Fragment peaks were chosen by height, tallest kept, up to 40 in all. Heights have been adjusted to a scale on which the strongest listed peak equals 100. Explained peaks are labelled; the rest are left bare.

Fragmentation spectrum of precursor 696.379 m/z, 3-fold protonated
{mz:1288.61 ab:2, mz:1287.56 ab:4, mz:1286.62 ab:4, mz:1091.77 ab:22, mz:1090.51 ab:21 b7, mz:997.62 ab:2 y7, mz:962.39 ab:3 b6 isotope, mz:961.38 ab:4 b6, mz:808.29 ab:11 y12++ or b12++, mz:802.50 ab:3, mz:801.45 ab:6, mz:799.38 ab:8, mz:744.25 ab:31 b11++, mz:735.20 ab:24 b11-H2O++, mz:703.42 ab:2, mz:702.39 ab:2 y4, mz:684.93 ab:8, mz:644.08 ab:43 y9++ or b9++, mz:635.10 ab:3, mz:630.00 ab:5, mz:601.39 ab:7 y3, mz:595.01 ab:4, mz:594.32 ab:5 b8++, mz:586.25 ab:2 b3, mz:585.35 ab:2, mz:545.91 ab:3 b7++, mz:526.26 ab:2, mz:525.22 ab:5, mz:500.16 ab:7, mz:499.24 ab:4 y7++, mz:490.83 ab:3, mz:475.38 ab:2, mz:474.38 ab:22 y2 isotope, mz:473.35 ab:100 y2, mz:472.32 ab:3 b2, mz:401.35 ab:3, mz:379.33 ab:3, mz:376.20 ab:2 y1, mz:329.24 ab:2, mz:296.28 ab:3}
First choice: (tmt)-ELNNTC(cam)EPVVTQPK(tmt)
Assignment confidence: fairly high
Calculated mass: 2086.1134 Da
Order not shown by the fragments: E1-L2, N4-C6

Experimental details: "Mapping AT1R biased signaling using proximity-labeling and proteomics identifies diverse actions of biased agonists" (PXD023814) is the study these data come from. Species: Homo sapiens. Sample details: material: cells (streptavidin-enriched proximity-labeled proteins); genotype: doxycycline-inducible AT1R-APEX overexpression; extract: biotin-streptavidin enrichment; method: TMT multiplexed labeling, Orbitrap. Proteolysis was carried out with trypsin. Fragmented by CID. MS2 resolution: low (0.5 m/z tolerance).